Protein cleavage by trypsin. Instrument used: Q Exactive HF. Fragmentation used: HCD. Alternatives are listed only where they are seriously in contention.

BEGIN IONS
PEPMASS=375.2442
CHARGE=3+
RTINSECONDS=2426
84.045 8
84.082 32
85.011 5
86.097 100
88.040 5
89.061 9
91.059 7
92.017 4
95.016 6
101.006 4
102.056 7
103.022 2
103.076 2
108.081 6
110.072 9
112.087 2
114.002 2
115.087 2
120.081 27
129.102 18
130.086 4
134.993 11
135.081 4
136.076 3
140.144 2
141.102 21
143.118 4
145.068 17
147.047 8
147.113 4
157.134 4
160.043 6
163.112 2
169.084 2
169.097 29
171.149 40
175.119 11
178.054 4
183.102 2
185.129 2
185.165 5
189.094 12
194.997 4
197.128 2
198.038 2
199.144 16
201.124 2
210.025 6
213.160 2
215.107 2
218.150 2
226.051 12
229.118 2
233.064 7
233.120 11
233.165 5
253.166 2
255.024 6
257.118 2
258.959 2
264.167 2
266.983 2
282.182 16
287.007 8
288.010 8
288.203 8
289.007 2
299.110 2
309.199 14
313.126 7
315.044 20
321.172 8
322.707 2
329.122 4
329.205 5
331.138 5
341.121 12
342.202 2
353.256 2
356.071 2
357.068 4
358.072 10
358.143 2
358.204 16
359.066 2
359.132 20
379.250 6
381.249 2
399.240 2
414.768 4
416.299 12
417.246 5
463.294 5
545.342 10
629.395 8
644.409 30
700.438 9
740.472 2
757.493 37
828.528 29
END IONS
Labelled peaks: y1 +K 147.113, y3 +LR 416.299, y4 +E 545.342, y5 +V 644.409, y5^2 322.707, y6 +L 757.493, y6^2 379.250, y7 +A 828.528, y7^2 414.768, y8^2 +P 463.294, y8^3 309.199, b2 +VV 199.144, y1-H2O 129.102, y1-NH3 130.086, y4-H2O^2 264.167, y6-NH3 740.472, a2 171.149, internal PAL 282.182, internal LVE 342.202, internal VPAL 381.249, E-H2O immonium 84.045, K-NH3 immonium 84.082, L/I immonium 86.097, E immonium 102.056, R-NH3 immonium 112.087
Proposed sequence: VVPALVELRK
P(correct): 0.99
Could also be: n/a
Calculated mass: 1122.7125 Da
Precursor error: -1.5 ppm
Explained intensity: 46%
Bond coverage: 7 of 9
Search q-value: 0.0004
Stretches of unproven order: L8-R9